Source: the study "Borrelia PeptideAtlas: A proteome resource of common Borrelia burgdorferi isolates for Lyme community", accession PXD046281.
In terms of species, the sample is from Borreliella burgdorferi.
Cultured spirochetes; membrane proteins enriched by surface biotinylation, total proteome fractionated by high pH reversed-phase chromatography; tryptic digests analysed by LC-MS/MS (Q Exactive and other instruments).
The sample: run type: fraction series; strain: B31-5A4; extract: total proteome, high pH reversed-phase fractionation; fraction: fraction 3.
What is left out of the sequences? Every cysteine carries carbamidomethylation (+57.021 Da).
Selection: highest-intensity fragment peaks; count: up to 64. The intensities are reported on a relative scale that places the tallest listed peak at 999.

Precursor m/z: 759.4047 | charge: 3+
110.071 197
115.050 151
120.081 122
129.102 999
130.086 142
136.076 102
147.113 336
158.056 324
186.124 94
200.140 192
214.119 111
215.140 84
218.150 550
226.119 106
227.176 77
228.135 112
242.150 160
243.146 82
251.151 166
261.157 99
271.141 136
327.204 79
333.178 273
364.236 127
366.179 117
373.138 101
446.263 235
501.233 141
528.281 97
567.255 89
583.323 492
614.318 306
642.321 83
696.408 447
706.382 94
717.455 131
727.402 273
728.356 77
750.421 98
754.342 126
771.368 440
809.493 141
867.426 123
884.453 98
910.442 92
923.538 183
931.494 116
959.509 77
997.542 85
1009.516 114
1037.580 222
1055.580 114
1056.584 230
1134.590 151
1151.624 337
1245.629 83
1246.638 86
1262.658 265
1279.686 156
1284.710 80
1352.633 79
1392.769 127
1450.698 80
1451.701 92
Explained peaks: 147.113 is y1 +K, 218.150 is y2 +A, 333.178 is y3 +D, 446.263 is y4 +I, 583.323 is y5 +H, 696.408 is y6 +L, 809.493 is y7 +I, 923.538 is y8 +N, 1037.580 is y9 +N, 1151.624 is y10 +N, 1279.686 is y11 +Q, 1392.769 is y12 +L, 129.102 is y1-H2O, 130.086 is y1-NH3, 200.140 is y2-H2O, 1134.590 is y10-NH3, 1262.658 is y11-NH3, 1450.698 is b12-NH3, 227.176 is internal-IL, 228.135 is internal-NI, 242.150 is internal-LQ, 251.151 is internal-LH, 364.236 is internal-ILH, 366.179 is internal-HID, 373.138 is internal-ENE, 501.233 is internal-KENE, 110.071 is imm H, 1451.701 is b12-NH3 13C
Candidates:
- [Acetyl]-N[Deamidated]IKENEILQNNNILHIDAK (strong, 95%)
- [Acetyl]-NIKEN[Deamidated]EILQNNNILHIDAK (very weak, 5%)
Mods: acetylation on the N-terminus and deamidation on N1 | Formula: C98H162N28O34 | Theoretical neutral mass: 2275.1808 Da | Error: +5.0 ppm | Matched intensity: 59% | Bonds covered: 12 of 18 | Neutral mass: 2275.192 Da